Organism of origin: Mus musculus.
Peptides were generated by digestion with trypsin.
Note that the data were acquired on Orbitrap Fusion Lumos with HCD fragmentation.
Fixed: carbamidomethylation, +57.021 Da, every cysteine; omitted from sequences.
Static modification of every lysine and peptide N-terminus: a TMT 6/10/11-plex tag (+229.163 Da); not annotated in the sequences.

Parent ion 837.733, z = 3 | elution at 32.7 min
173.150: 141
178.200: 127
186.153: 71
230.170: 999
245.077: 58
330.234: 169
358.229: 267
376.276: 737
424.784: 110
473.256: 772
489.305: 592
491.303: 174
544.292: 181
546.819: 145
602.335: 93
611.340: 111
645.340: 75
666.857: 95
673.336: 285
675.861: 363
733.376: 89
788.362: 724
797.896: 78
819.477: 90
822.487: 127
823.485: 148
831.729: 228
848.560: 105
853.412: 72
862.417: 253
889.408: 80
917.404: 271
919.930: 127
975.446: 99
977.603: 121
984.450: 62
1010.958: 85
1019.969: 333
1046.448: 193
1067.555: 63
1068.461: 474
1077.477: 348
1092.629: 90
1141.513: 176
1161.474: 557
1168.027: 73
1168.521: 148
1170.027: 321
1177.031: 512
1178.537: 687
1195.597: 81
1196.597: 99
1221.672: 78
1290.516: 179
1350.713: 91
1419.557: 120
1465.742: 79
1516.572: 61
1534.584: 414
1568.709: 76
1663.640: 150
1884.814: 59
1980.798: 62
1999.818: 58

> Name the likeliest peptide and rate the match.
{"QDAEDEEDEEDEKDK": "very high"}

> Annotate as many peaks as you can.
230.17: tag ion | 245.08: internal-ED | 330.23: a1 | 358.23: b1 | 376.28: y1 | 424.78: y3++ | 473.26: b2 | 489.31: y4++ | 491.30: y2 | 544.29: b3 | 546.82: y5++ | 602.34: y6-H2O++ | 611.34: y6++ | 645.34: a4 | 666.86: y7-H2O++ | 673.34: b4 | 675.86: y7++ | 733.38: y8++ | 788.36: b5 | 797.90: y9++ | 831.73: precursor-H2O+++ | 848.56: y3 | 853.41: y10-H2O++ | 862.42: y10++ | 889.41: a6 | 917.40: b6 | 919.93: y11++ | 975.45: y12-H2O++ | 977.60: y4 | 984.45: y12++ | 1019.97: y13++ | 1046.45: b7 | 1068.46: b14++ | 1077.48: y14++ | 1092.63: y5 | 1161.47: b8 | 1221.67: y6 | 1290.52: b9 | 1350.71: y7 | 1419.56: b10 | 1465.74: y8 | 1516.57: b11-H2O | 1534.58: b11 | 1663.64: b12